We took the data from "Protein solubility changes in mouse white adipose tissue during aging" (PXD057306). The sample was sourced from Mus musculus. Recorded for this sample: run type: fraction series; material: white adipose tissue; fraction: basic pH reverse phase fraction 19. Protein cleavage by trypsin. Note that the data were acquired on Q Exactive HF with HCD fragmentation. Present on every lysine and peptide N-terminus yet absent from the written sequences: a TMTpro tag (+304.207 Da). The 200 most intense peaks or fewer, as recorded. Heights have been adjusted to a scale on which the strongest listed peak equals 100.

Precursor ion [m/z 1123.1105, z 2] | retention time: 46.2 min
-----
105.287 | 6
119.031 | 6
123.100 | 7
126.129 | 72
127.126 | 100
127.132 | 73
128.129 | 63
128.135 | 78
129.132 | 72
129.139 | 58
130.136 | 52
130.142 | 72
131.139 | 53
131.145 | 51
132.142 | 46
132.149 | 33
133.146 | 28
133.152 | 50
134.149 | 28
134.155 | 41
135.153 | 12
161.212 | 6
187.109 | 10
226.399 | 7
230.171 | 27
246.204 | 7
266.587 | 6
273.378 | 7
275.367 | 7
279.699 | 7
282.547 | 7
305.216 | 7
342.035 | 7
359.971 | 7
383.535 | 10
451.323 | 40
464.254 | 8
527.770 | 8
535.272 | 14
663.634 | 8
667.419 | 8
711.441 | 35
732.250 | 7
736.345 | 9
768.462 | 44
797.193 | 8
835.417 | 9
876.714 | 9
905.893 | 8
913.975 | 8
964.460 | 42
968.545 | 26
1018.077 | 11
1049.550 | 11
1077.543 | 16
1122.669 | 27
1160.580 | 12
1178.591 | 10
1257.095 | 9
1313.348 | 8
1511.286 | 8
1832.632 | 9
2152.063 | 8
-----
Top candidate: DDNSVELTVAEGPYK
P(correct): 0.90
Mods: only the fixed ones | Chemical formula: C86[13C]14H159N19[15N]4O34 | Calculated monoisotopic mass: 2244.1771 Da | Intensity explained: 82% | Bonds covered: 10 of 14 | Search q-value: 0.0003 | From protein: Neutral alpha-glucosidase AB (Ganab, Q8BHN3) | Protein positions: 134-148
Peak assignments: 451.32: y1, 711.44: y3, 768.46: y4, 968.55: y6, 535.27: b2, 736.35: b4, 835.42: b5, 964.46: b6, 1077.54: b7, 1178.59: b8, 1160.58: b8-H2O, 1049.55: a7, 187.11: internal SV, 305.22: cleaved tag, 126.13: reporter ion, 127.13: reporter ion, 127.13: reporter ion, 128.13: reporter ion, 128.14: reporter ion, 129.13: reporter ion, 129.14: reporter ion, 130.14: reporter ion, 130.14: reporter ion, 131.14: reporter ion, 131.15: reporter ion, 132.14: reporter ion, 132.15: reporter ion, 133.15: reporter ion, 133.15: reporter ion, 134.15: reporter ion, 134.16: reporter ion, 135.15: reporter ion